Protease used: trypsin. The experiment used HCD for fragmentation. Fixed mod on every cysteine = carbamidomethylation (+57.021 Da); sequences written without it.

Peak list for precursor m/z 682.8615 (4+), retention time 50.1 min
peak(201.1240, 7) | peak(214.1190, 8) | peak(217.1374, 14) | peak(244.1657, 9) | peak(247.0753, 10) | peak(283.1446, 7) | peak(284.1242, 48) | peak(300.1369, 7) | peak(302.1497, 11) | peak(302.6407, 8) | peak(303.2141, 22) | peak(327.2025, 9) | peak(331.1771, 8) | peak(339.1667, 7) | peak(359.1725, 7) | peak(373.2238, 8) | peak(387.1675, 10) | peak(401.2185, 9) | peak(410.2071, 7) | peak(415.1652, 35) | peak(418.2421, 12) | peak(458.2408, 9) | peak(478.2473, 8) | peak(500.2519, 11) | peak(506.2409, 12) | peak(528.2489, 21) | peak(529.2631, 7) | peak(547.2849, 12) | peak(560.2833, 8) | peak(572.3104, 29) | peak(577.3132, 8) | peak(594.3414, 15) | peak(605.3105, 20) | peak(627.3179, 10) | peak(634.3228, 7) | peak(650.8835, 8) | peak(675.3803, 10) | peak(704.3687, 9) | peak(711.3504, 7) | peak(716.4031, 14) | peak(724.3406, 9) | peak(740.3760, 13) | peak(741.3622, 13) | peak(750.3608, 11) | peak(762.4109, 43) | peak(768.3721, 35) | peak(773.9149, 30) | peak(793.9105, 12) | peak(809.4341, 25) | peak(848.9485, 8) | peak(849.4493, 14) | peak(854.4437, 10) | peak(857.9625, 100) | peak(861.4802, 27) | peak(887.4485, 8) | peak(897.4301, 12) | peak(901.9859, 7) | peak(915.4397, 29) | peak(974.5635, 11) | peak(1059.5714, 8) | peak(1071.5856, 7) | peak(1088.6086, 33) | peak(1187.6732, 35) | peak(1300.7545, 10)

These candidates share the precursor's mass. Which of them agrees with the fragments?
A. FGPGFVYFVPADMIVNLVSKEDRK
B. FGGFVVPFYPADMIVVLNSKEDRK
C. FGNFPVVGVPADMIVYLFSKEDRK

A - FGPGFVYFVPADMIVNLVSKEDRK. Compare the matched b and y ions: 23 for A, 16 for B and 6 for C.

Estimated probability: 99%
Fragment annotation: 214.1190 [internal VN]; 247.0753 [internal DM]; 284.1242 [internal PAD]; 302.1497 [b3+]; 303.2141 [y2+]; 327.2025 [internal IVN]; 331.1771 [a4+]; 359.1725 [b4+]; 401.2185 [y3-NH3+]; 410.2071 [internal FVY]; 415.1652 [internal PADM]; 418.2421 [y3+]; 458.2408 [internal MIVN]; 478.2473 [a5+]; 506.2409 [b5+]; 528.2489 [internal PADMI]; 547.2849 [y4+]; 572.3104 [y15+++]; 577.3132 [a6+]; 594.3414 [y10++]; 605.3105 [b6+]; 627.3179 [internal PADMIV]; 650.8835 [y11++]; 675.3803 [y5+]; 711.3504 [internal PGFVYF]; 716.4031 [y12++]; 740.3760 [a7+]; 750.3608 [b7-H2O+]; 762.4109 [y6+]; 768.3721 [b7+]; 773.9149 [y13++]; 809.4341 [y14++]; 848.9485 [y15-H2O++]; 849.4493 [y15-NH3++]; 857.9625 [y15++]; 861.4802 [y7+]; 887.4485 [a8+]; 897.4301 [b8-H2O+]; 915.4397 [b8+]; 974.5635 [y8+]; 1071.5856 [y9-NH3+]; 1088.6086 [y9+]; 1187.6732 [y10+]; 1300.7545 [y11+]